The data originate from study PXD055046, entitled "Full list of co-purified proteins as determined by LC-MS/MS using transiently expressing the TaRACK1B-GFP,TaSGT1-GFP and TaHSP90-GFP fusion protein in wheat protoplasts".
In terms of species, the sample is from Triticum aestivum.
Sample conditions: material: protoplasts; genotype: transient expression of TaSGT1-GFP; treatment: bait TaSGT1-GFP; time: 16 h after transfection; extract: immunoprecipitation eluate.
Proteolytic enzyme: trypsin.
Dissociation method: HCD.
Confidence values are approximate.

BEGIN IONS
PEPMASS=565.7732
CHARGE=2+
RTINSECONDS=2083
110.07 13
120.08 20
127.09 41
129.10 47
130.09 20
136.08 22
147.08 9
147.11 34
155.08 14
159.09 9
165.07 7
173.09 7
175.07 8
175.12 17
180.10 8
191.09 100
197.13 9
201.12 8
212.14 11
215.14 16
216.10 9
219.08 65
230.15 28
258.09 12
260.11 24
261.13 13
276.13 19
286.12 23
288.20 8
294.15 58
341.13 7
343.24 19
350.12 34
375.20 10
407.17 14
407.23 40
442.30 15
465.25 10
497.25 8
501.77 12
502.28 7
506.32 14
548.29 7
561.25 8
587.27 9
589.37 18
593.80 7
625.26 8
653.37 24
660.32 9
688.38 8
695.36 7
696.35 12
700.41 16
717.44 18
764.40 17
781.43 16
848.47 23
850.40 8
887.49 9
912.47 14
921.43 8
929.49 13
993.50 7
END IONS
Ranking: {"M[+15.9949]AMQFVIM[+15.9949]K": "99%"}
Calculated mass: 1129.5334 Da
Error: -1.4 ppm
Share of listed intensity explained: 59%
Bond coverage: 6 of 8
Observed mass: 1129.532 Da
Peak assignments:
immonium F: 120.08
y(1)-18: 129.10
y(1)-17: 130.09
y(1): 147.11
b(2)-64: 155.08
a(2): 191.09
b(2): 219.08
y(2)-64: 230.15
b(3)-64: 286.12
y(2): 294.15
y(3)-64: 343.24
b(3): 350.12
internal-QFV: 375.20
internal-MQF: 407.17
y(3): 407.23
y(4)-64: 442.30
b(5)-64: 561.25
y(5)-64: 589.37
y(5): 653.37
b(6)-64: 660.32
y(6)-17: 764.40
y(6): 781.43
y(7)-64: 848.47
y(7): 912.47